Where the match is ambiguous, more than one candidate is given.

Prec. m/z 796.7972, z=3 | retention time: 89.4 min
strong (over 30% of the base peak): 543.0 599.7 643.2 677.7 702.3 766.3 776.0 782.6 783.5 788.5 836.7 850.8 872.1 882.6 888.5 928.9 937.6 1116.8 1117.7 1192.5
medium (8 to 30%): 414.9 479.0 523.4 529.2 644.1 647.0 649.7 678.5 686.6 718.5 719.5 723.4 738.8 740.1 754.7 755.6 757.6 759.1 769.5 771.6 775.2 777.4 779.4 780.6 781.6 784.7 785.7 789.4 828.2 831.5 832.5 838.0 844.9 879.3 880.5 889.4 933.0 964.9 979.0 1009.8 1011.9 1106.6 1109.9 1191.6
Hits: {"[TMT6plex]-K[TMT6plex]QLQQLSSWLALTEER": "very high"}
Calculated mass: 2387.3578 Da; Mass error: +5.0 ppm; Backbone bonds with an ion: 8 of 15; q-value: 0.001; Source protein: Utrophin (Utrn, E9Q6R7); Position in protein: 425-440; Species: Mus musculus; Neutral mass: 2387.370 Da
Assignments:
414.9 b3++
479.0 b4++
543.0 b5++
599.7 b6++
643.2 b7++
686.6 b8++
718.5 y6
779.4 b9++
831.5 y7
1191.6 y10

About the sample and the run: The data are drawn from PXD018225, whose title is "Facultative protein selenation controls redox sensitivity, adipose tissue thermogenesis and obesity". Source species: Mus musculus. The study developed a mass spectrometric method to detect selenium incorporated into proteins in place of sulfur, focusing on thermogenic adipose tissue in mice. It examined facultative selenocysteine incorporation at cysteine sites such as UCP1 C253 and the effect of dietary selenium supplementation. Digestion of the proteins employed trypsin. Precursors were fragmented using CID; instrument: LTQ Orbitrap Velos. Low-resolution MS/MS; allow 0.5 m/z on fragment masses.